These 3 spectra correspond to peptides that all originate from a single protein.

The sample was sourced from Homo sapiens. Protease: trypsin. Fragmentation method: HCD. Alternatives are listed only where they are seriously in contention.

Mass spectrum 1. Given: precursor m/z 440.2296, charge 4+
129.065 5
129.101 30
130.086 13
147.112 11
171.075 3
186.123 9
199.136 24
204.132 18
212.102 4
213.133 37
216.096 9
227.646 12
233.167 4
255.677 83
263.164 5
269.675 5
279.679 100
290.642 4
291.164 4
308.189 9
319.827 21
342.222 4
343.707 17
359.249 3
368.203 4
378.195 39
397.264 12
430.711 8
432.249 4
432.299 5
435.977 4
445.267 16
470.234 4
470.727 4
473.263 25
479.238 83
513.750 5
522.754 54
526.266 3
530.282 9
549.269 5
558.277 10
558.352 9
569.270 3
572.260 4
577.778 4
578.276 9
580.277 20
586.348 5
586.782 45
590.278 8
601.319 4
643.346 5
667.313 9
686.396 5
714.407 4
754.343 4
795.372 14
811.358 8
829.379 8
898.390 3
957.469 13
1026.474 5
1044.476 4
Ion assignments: {"129.065": "GA internal", "129.101": "y1-H2O", "130.086": "y1-NH3", "147.112": "y1", "186.123": "y2-H2O", "204.132": "y2", "212.102": "PN internal", "216.096": "GAS internal", "291.164": "y3", "319.827": "y9^3+", "342.222": "b3", "368.203": "PNR internal", "378.195": "y4", "430.711": "y8^2+", "435.977": "precursor-NH3^4+", "445.267": "a4", "470.234": "y9-H2O^2+", "470.727": "y9-NH3^2+", "473.263": "b4", "479.238": "y9^2+", "513.750": "y10-H2O^2+", "522.754": "y10^2+", "549.269": "y11-H2O^2+", "558.277": "y11^2+", "558.352": "a5", "572.260": "y6-H2O", "577.778": "y12-H2O^2+", "578.276": "y12-NH3^2+", "580.277": "PNRPD internal", "586.348": "b5", "586.782": "y12^2+", "590.278": "y6", "667.313": "PNRPDS internal", "714.407": "b7", "957.469": "y9"}
Possible sequences:
1. RKGMLGASPNRPDSSGK (prob. 99%)

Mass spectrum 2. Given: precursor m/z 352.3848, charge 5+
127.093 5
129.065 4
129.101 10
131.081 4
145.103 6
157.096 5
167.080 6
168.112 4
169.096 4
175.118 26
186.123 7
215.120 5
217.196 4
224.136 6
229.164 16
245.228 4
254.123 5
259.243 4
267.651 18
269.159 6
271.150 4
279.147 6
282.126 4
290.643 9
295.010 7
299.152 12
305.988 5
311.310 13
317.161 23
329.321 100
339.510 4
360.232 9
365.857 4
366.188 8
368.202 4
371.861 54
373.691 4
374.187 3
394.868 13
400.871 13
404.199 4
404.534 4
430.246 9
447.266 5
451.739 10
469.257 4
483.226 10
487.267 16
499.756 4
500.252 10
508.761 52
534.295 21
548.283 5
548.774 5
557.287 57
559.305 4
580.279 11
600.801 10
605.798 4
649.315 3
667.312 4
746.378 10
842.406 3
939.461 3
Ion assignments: {"129.065": "GA internal", "168.112": "b2-H2O", "169.096": "b2-NH3", "175.118": "y1", "186.123": "b2", "224.136": "y4^2+", "267.651": "y5^2+", "271.150": "NR internal", "299.152": "b3-H2O", "317.161": "b3", "339.510": "y9^3+", "360.232": "y3", "368.202": "PNR internal", "371.861": "y10^3+", "373.691": "y7^2+", "400.871": "y11^3+", "430.246": "b4", "447.266": "y4", "451.739": "y8^2+", "469.257": "b5-H2O", "483.226": "NRPD internal", "487.267": "b5", "499.756": "y9-H2O^2+", "500.252": "y9-NH3^2+", "508.761": "y9^2+", "534.295": "y5", "548.283": "y10-H2O^2+", "548.774": "y10-NH3^2+", "557.287": "y10^2+", "580.279": "PNRPD internal", "600.801": "y11^2+", "649.315": "y6", "667.312": "PNRPDS internal", "746.378": "y7"}
Possible sequences:
1. KGMLGASPNRPDSSGKR (prob. 99%)

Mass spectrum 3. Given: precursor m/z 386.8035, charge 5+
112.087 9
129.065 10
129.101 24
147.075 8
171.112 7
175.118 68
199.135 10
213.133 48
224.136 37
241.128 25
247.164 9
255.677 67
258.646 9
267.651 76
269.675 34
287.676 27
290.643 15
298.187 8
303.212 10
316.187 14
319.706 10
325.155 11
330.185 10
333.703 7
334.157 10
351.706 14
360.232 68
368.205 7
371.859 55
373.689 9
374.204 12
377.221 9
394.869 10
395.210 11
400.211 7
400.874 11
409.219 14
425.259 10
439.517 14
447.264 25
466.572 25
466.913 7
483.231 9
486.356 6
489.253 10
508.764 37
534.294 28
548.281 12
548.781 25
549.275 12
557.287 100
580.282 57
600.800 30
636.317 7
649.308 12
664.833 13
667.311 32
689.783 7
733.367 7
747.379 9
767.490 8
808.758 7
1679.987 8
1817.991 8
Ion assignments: {"112.087": "Imm-R-NH3", "129.065": "GA internal", "171.112": "LG internal", "175.118": "y1", "224.136": "y4^2+", "258.646": "y5-H2O^2+", "267.651": "y5^2+", "303.212": "y2", "330.185": "b6^2+", "360.232": "y3", "371.859": "y10^3+", "373.689": "y7^2+", "400.211": "b8-H2O^2+", "400.874": "y11^3+", "409.219": "b8^2+", "425.259": "b4-CH4SO", "447.264": "y4", "483.231": "NRPD internal", "489.253": "b4", "508.764": "y9^2+", "534.294": "y5", "548.281": "y10-H2O^2+", "548.781": "y10-NH3^2+", "549.275": "y16^3+", "557.287": "y10^2+", "580.282": "PNRPD internal", "600.800": "y11^2+", "636.317": "y12^2+", "664.833": "y13^2+", "667.311": "PNRPDS internal", "733.367": "b14-H2O^2+"}
Possible sequences:
1. RKGM[Oxidation]LGASPNRPDSSGKR (prob. 99%)

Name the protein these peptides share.
Protein FAM219B (FAM219B, Q5XKK7).

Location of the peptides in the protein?
RKGMLGASPNRPDSSGK (84-100), RKGMLGASPNRPDSSGKR (84-101), KGMLGASPNRPDSSGKR (85-101).

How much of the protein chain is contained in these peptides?
They cover 9% of the protein, 18 of its 198 residues.